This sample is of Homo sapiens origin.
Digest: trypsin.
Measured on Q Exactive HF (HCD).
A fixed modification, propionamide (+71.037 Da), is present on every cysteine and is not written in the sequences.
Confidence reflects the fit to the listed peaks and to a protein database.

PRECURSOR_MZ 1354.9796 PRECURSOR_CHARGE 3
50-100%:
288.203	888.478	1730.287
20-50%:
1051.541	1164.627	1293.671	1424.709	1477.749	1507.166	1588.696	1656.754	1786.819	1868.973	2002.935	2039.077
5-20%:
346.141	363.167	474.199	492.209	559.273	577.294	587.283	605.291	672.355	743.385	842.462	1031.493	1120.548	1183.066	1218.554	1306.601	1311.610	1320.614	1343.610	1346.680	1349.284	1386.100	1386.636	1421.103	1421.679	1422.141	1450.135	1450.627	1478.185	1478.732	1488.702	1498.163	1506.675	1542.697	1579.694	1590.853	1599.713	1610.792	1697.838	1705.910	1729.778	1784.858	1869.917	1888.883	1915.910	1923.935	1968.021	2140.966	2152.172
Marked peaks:
| m/z | ion |
|---|---|
| 288.203 | y2 |
| 346.141 | b3-H2O |
| 363.167 | int. SFQ |
| 474.199 | b4-H2O |
| 492.209 | b4 |
| 577.294 | y5 |
| 587.283 | b5-H2O |
| 605.291 | b5 |
| 888.478 | y8 |
| 1051.541 | y9 |
| 1164.627 | y10 |
| 1218.554 | b21-NH3²⁺ |
| 1293.671 | y11 |
| 1343.610 | y23-H2O²⁺ |
| 1349.284 | precursor-NH3³⁺ |
| 1424.709 | y12 |
| 1450.135 | b24²⁺ |
| 1450.627 | b24²⁺ isotope |
| 1488.702 | b12 |
| 1498.163 | b25-NH3²⁺ |
| 1506.675 | b25²⁺ |
| 1507.166 | b25²⁺ isotope |
| 1579.694 | b26-NH3²⁺ |
| 1599.713 | y27²⁺ |
| 1610.792 | y13 |
| 1697.838 | y14 |
| 1784.858 | y15 |
| 1915.910 | y16 |
| 1923.935 | b16 |
| 2002.935 | y17 |
Top candidate: ESFQIFLDELHEHGQLHSMSSWMELYPTISSDIR
Match confidence: almost certain, 99%
Lower-ranked matches: none found
Modifications: none
Chemical formula: C181H268N46O57S2
Precursor mass error: +5.9 ppm
Matched intensity: 54%
Bonds covered: 17 of 33
Order not fixed by the main ion series: E1-Q4, F6-L7, D8-E12, H13-L16, P27-I29, S30-D32, I33-R34